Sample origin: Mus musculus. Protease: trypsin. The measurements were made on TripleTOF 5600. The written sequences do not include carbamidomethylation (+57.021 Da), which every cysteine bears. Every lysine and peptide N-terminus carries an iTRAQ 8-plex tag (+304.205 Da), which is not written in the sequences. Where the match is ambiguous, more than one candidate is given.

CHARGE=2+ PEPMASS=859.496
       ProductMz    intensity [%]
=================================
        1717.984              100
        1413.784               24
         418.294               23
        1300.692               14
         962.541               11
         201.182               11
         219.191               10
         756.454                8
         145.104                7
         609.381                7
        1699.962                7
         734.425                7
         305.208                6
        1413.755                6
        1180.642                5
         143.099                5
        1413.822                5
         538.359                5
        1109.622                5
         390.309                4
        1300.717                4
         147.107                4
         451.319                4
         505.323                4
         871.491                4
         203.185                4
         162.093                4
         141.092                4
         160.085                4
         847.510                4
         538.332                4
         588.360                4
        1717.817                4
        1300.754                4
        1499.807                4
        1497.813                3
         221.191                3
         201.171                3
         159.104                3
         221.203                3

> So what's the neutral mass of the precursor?
Using (m/z − 1.00728) × 2, the mass is 1716.977 Da.

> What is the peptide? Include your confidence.
- ISTQLDFASK (confidence 99%)

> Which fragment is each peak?
| m/z | ion |
|---|---|
| 305.21 | tag ion |
| 390.31 | a1 |
| 418.29 | b1 |
| 451.32 | y1 |
| 505.32 | b2 |
| 538.36 | y2 |
| 588.36 | b3-H2O |
| 609.38 | y3 |
| 734.43 | b4 |
| 756.45 | y4 |
| 847.51 | b5 |
| 871.49 | y5 |
| 962.54 | b6 |
| 1109.62 | b7 |
| 1180.64 | b8 |
| 1300.72 | y9 |
| 1717.98 | p |